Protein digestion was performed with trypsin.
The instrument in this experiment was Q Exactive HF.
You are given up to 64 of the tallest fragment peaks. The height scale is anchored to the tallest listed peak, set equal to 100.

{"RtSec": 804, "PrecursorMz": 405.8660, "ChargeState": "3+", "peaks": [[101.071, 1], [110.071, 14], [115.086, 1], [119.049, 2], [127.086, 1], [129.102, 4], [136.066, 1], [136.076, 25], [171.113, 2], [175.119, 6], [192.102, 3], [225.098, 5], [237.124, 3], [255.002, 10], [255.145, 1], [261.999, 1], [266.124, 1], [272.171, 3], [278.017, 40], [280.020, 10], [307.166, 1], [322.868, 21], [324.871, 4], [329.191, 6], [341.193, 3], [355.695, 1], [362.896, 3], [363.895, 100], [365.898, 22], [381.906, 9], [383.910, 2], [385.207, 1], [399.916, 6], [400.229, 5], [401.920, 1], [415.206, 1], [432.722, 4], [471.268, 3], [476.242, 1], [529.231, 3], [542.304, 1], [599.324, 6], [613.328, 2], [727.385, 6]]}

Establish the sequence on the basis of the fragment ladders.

Charge 3+ and m/z 405.8660 put the neutral mass of the precursor at 1214.576 Da.

y series read C-terminus first; origin at water plus a proton (19.018):
y1 175.119: +156.101 = R
y2 272.171: +97.052 = P
y3 329.191: +57.020 = G
y4 400.229: +71.038 = A
y5 471.268: +71.039 = A
y6 542.304: +71.036 = A
y7 599.324: +57.020 = G
y8 727.385: +128.061 = Q
Final y -> MH+: 488.20 = residues not identified by this step

From these steps alone: [488.20 Da]QGAAAGPR.

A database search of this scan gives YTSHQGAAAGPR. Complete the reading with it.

488.20: YTSH, 488.202 by calculation
The peptide's calculated mass is 1214.579 Da.

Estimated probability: 0.99
Fragment assignments: imm(Y) = 136.08; imm(H) = 110.07; y3 = 329.19; y7 = 599.32; y1 = 175.12; y8 = 727.39; y4 = 400.23; y9^2+ = 432.72; a2 = 237.12; y5 = 471.27; y2 = 272.17; imm(Q) = 101.07; y6 = 542.30; y10^2+ = 476.24; y2-17 = 255.15